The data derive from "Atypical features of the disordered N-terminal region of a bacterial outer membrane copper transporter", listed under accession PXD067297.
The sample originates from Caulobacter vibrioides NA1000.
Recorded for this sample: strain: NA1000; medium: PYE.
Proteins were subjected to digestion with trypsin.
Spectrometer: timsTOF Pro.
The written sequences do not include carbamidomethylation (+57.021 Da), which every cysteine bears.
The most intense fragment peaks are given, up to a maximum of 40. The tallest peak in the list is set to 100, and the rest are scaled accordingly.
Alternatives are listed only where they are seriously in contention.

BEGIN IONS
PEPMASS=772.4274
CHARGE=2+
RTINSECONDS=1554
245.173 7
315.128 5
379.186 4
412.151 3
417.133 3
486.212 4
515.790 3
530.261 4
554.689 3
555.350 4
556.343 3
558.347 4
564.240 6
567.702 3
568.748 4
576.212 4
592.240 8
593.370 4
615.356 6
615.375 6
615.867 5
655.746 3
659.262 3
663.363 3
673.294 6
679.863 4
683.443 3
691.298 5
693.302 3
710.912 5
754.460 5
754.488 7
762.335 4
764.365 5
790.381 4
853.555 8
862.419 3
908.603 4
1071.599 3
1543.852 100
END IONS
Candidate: DAGANYVVAKPITPK
Probability correct: 99%
Theoretical neutral mass: 1542.8406 Da | Error: -0.2 ppm | Matched intensity: 62% | Backbone bonds with an ion: 7 of 14
Peak assignments:
y5	555.350
y6	683.443
y7	754.488
y8	853.555
y10²⁺	558.347
y11²⁺	615.375
b4	315.128
b6	592.240
b7	691.298
b8	790.381
b5-NH3	412.151
b7-H2O	673.294
a6	564.240
precursor	1543.852